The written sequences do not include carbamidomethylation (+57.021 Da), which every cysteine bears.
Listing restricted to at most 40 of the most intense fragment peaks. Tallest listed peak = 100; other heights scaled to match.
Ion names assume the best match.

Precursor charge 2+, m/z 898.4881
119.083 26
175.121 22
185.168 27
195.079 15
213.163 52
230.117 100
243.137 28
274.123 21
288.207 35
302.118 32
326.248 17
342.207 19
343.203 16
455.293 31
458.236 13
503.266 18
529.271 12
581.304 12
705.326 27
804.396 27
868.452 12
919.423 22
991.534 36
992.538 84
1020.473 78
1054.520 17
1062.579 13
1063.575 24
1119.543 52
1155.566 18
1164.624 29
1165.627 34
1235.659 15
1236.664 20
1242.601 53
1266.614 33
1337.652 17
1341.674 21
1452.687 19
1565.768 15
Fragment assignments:
581.304 y5
868.452 y8 +TSV
1054.520 y10 +DA
1155.566 y11 +T
1242.601 y12 +S
1341.674 y13 +V
213.163 b2 +VL
326.248 b3 +L
455.293 b4 +E
185.168 a2
342.207 internal LEV
Peptide matches: {"VLLEVSTDATSVDFTAK": "90%"}
Modifications: none; Monoisotopic mass: 1794.9251 Da; Matched intensity: 24%; Cleavages seen: 8 of 16

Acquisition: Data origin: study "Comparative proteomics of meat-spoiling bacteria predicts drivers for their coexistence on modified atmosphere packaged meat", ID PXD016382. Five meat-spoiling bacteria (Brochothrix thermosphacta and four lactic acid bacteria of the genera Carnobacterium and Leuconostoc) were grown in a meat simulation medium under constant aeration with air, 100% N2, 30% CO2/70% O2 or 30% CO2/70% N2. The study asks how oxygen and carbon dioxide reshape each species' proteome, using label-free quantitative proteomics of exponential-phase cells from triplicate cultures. Cells lysed in 8 M urea by bead beating, reduced (DTT), alkylated (chloroacetamide), trypsin digested, desalted; nanoLC C18 50 min gradient on Q Exactive HF-X, DDA, HCD, positive mode, label-free quantification. Sample details: material: bacterial cells; medium: meat simulation medium; time: exponential growth phase. The enzyme used for digestion was trypsin. MS2 spectra: HCD, acquired on Q Exactive HF-X.